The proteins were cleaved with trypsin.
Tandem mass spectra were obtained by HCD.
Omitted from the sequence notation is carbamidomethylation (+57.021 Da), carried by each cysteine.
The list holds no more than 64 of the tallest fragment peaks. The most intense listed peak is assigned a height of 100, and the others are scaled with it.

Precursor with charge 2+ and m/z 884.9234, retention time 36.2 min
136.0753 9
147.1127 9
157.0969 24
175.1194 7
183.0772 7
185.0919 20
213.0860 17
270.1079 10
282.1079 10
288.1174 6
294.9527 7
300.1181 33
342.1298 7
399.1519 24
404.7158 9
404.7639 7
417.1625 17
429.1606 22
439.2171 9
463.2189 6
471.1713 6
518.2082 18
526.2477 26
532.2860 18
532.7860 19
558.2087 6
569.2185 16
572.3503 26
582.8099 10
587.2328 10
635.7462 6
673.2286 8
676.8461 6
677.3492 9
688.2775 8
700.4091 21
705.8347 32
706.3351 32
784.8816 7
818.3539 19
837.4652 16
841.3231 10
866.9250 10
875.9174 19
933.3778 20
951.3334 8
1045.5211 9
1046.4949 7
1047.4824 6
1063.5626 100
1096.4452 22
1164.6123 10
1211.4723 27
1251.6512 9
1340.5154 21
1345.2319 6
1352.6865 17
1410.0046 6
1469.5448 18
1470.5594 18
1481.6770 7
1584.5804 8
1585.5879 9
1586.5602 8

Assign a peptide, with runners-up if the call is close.
(+42.01)-SASETSTPEHQGGGLLR
Certainty: 99%

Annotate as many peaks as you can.
175.1194: y1
183.0772: b2-H2O
270.1079: b3-H2O
288.1174: b3
399.1519: b4-H2O
417.1625: b4
518.2082: b5
532.2860: y10++
532.7860: y10++ M+1
572.3503: y6
582.8099: y11++
587.2328: b6-H2O
676.8461: y13++
677.3492: y13++ M+1
688.2775: b7-H2O
700.4091: y7
784.8816: y15++
837.4652: y8
875.9174: parent-H2O++
1063.5626: y10
1164.6123: y11
1251.6512: y12
1352.6865: y13

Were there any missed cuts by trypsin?
No missed sites.

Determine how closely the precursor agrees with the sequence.
The computed m/z is 884.9267; the error is therefore -3.7 ppm.